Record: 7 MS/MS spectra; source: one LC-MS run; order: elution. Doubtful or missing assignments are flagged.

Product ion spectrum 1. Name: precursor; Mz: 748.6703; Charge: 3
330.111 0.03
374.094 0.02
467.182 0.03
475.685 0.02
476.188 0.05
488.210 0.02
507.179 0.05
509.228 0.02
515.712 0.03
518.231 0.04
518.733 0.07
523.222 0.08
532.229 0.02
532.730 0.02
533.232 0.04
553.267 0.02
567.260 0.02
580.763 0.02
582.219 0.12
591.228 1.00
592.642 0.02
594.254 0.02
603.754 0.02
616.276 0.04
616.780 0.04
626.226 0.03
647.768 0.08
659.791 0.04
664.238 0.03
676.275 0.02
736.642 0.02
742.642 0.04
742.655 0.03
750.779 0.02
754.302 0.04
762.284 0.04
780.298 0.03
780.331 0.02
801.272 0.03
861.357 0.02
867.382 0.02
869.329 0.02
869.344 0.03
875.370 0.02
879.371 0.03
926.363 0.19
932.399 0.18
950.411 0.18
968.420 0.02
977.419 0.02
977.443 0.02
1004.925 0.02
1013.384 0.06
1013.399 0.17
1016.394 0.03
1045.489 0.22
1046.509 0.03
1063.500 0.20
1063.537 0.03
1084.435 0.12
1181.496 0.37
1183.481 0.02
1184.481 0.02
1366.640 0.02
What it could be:
- GGASGYDTAVALPASGDDEEYAK, 90%
Identified fragments: y6 = 754.302 | y7 = 869.344 | y8 = 926.363 | y9 = 1013.399 | y10 = 1084.435 | y11 = 1181.496 | y11^2 = 591.228 | y12^2 = 647.768 | b9 = 780.331 | b10 = 879.371 | b11 = 950.411 | b12 = 1063.500 | y17-H2O^2 = 867.382 | y19-H2O^2 = 977.443 | b9-H2O = 762.284 | b10-H2O = 861.357 | b11-H2O = 932.399 | b12-H2O = 1045.489 | precursor-H2O^3 = 742.655 | b12-H2O M+1 = 1046.509

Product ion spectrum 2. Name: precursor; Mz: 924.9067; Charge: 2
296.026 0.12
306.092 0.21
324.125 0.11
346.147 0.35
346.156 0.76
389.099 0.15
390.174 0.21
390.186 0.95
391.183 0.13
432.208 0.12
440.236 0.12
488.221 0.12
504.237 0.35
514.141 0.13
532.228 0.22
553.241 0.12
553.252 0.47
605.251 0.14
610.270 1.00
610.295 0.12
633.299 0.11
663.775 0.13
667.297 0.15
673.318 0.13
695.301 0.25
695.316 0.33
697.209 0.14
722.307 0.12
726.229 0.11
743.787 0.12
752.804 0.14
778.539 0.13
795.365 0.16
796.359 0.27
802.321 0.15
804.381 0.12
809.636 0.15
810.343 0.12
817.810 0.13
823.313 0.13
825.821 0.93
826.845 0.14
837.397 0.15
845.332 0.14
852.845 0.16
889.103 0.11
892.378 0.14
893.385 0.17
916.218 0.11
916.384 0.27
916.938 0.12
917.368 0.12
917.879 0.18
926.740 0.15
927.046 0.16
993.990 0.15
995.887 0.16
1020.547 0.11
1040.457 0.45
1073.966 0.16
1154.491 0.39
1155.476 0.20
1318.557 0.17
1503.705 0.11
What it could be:
- VVM[Oxidation]WYDNEWGYSQR, 90%
Identified fragments: y4 = 553.252 | y5 = 610.295 | y6 = 796.359 | y9 = 1154.491 | y12^2 = 825.821 | b5 = 695.316 | b6 = 810.343 | y11-NH3^2 = 743.787 | precursor-NH3^2 = 916.384 | y9 M+1 = 1155.476

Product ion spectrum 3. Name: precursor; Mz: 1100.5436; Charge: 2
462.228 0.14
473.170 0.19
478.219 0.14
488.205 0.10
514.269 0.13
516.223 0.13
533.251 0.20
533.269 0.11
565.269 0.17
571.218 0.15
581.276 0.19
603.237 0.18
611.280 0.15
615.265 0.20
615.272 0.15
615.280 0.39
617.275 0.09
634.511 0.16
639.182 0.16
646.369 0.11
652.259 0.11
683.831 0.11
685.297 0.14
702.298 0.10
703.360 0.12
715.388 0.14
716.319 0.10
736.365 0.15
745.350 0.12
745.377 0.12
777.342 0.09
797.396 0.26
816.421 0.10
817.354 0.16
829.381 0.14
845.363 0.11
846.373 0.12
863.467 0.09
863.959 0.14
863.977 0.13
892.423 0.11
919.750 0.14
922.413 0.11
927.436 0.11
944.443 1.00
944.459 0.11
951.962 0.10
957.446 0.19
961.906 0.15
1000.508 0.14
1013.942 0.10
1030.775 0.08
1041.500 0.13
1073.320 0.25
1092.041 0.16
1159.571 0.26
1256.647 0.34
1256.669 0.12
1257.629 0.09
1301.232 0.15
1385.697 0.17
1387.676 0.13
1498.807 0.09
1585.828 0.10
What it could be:
- AEVTDVSIEPASPEEIADTVK, 90%
Identified fragments: y6 = 646.369 | y11 = 1159.571 | y12 = 1256.647 | y13 = 1385.697 | y14 = 1498.807 | y15 = 1585.828 | y19^2 = 1000.508 | b5 = 516.223 | b6 = 615.280 | b9 = 944.459 | b10 = 1041.500 | b8-H2O = 797.396 | precursor-NH3^2 = 1092.041

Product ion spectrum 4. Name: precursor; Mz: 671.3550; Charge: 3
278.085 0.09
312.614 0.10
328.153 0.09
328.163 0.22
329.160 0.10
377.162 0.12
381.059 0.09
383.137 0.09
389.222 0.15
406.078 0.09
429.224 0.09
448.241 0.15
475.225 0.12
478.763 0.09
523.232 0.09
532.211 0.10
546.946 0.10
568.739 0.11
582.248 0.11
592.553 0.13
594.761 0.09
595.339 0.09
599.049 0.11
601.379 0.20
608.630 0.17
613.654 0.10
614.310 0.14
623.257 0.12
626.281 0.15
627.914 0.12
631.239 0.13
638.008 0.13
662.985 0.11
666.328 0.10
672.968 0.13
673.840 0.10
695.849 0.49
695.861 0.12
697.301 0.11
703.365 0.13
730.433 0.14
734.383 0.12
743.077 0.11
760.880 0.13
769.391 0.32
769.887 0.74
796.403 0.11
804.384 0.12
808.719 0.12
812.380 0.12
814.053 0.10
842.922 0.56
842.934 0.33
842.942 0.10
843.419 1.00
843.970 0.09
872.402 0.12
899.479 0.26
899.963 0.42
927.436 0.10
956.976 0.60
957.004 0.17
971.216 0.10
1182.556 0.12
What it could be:
- VDLFFYRDPEEVLKK[GG], 45%
- VDLFFYRDPEEVLK[GG]K, 45%
The peaks do not settle the modification site.
Identified fragments, assuming the first: y4 = 601.379 | y5 = 730.433 | y7^2 = 478.763 | y9^2 = 614.310 | y10^2 = 695.861 | y11^2 = 769.391 | y12^2 = 842.942 | y13^2 = 899.479 | y14^2 = 957.004 | b13^2 = 812.380 | y11-NH3^2 = 760.880 | b11-H2O^2 = 697.301

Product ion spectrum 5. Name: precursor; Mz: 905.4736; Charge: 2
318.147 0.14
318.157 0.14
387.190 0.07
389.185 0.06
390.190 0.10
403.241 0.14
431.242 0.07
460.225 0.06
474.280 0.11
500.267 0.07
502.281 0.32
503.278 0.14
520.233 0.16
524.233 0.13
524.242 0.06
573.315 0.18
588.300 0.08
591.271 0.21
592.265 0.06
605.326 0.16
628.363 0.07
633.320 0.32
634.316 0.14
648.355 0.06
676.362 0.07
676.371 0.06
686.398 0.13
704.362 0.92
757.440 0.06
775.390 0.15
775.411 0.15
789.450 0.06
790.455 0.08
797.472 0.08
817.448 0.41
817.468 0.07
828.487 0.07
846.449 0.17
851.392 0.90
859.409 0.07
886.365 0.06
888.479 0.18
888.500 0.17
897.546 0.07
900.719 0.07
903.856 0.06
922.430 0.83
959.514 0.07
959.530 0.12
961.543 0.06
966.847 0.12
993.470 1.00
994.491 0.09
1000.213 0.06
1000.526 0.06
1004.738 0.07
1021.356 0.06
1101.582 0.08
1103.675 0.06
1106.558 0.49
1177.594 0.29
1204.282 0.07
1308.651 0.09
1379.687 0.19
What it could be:
- LGFIAMAIAAPTEYWR, 99%
Identified fragments: y3 = 524.242 | y6 = 851.392 | y7 = 922.430 | y8 = 993.470 | y9 = 1106.558 | y10 = 1177.594 | y11 = 1308.651 | y12 = 1379.687 | b5 = 502.281 | b6 = 633.320 | b7 = 704.362 | b8 = 817.468 | b9 = 888.500 | b10 = 959.530 | a7 = 676.371 | b5 M+1 = 503.278 | b6 M+1 = 634.316

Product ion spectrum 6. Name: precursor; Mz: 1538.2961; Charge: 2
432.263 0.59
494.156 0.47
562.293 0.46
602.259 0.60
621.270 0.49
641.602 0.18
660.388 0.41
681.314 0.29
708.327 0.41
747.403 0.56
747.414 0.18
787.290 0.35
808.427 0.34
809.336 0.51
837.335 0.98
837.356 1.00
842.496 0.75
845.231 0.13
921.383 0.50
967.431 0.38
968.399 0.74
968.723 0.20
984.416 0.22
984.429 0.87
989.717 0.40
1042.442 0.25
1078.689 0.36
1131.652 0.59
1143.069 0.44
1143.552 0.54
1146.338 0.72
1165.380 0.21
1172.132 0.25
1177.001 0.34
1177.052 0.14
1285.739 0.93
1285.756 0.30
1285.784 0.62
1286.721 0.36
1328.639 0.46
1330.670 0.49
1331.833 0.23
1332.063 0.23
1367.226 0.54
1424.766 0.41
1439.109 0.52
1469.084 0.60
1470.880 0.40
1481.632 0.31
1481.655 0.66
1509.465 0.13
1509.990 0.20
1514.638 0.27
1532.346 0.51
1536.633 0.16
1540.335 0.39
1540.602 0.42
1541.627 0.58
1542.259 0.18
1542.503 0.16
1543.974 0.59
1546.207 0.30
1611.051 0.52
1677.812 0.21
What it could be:
- ETLSNYEFPGDDIPVIPGSALLSVEALTK, 90%
Identified fragments: y6 = 660.388 | y7 = 747.414 | y11 = 1131.652 | y13 = 1285.739 | b6 = 708.327 | b7 = 837.356 | b8 = 984.429 | b13 = 1481.632 | y8-H2O = 842.496 | y13 M+1 = 1286.721

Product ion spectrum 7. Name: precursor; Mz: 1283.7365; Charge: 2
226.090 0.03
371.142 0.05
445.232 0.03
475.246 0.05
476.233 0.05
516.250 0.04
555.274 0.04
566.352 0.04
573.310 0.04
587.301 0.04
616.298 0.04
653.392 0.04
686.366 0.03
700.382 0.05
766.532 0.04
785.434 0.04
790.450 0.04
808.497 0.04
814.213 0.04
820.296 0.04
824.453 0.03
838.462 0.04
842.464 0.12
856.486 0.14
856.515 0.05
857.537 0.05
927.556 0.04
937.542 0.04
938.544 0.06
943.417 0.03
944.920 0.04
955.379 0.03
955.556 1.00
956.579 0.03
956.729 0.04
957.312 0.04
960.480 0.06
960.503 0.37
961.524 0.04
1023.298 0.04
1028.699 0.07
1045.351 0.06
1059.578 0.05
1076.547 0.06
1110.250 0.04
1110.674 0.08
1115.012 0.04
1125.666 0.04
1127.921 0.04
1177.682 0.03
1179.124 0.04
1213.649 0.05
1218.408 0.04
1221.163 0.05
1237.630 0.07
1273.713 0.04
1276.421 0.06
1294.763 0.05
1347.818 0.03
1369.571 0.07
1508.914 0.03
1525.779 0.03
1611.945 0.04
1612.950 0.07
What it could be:
- LLGVLSMAAVPAGLITVPFIENVNK, 90%
Identified fragments: y8 = 960.503 | y9 = 1059.578 | y11 = 1273.713 | b8 = 785.434 | b9 = 856.486 | b10 = 955.556 | b9-H2O = 838.462 | b10-H2O = 937.542 | a10 = 927.556

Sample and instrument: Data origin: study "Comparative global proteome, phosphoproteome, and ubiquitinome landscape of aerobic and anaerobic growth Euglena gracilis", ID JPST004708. The sample material stems from Euglena gracilis. Sample conditions: strain: NIES-48; material: cells; treatment: aerobic; medium: nitrogen-free modified Cramer-Myers medium pH 3.5; extract: K-epsilon-GG ubiquitin remnant peptide enrichment; method: timsTOF HT, 60 min gradient, DDA. The protease here was trypsin.